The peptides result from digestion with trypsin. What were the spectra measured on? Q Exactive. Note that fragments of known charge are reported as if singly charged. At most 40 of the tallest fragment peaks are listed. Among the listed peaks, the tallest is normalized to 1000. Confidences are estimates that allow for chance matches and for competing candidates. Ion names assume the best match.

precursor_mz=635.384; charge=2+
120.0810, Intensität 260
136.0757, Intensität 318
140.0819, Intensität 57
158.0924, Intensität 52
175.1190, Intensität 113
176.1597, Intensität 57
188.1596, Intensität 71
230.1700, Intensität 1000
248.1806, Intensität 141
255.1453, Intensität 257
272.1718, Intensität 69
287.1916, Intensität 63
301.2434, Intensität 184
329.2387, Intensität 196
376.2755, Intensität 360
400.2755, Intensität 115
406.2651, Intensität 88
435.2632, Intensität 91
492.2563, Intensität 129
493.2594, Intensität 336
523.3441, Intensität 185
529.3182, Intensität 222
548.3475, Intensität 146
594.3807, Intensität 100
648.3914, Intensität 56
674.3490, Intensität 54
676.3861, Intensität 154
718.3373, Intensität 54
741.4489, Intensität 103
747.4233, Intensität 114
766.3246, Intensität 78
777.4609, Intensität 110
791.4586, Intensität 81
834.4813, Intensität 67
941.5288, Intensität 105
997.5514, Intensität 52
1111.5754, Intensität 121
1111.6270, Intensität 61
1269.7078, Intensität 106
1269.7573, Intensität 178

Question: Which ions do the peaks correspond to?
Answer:
tag ion	230.1700
y1	376.2755
imm. F	120.0810
b3	529.3182
b1	329.2387
y2	523.3441
a1	301.2434
precursor	1269.7573
b4	676.3861
b2	400.2755
b5	747.4233
y6	941.5288
y4	741.4489
y3	594.3807
a4	648.3914

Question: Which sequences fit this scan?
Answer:
* [+229.1629]-VAEFAFK[+229.1629], probability 0.98

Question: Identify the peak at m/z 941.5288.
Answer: Peak at m/z 941.5288, assigned y6: the last 6 residues (AEFAFK), charge 1+.

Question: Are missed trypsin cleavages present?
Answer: The peptide contains none.

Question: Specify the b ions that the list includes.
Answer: b1, b2, b3, b4 and b5.

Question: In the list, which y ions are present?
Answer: y1, y2, y3, y4 and y6.